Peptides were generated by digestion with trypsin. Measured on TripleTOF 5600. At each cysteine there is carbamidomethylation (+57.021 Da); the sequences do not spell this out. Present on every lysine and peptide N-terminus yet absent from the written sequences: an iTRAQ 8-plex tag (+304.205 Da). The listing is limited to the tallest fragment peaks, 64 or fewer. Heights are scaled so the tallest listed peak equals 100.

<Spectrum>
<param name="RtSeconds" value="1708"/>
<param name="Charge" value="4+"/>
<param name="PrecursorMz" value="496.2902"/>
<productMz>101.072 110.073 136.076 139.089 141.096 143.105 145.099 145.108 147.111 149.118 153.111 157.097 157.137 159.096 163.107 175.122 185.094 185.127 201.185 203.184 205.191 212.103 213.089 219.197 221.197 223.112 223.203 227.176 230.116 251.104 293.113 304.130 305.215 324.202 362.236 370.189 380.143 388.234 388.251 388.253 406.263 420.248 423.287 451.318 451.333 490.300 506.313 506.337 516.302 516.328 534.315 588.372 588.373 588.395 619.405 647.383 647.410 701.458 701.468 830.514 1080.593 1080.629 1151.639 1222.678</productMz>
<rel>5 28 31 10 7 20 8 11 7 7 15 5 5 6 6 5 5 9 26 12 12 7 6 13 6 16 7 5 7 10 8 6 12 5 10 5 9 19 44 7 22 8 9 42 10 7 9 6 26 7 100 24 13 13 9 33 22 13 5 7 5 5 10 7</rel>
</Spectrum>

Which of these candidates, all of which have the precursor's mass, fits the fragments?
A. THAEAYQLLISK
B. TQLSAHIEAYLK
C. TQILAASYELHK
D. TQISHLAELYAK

Final answer: C, TQILAASYELHK. Matches (b and y ions) = 2 for A, 4 for B, 10 for C and 4 for D.

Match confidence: 0.99
Fragment assignments:
451.318: y1
588.373: y2
701.458: y3
830.514: y4
1080.593: y6
1151.639: y7
1222.678: y8
406.263: b1
534.315: b2
647.410: b3
516.302: b2-H2O
619.405: a3
212.103: AAS-H2O internal
230.116: AAS internal
380.143: SYE internal
101.072: imm(Q)
110.073: imm(H)
136.076: imm(Y)
305.215: cleaved tag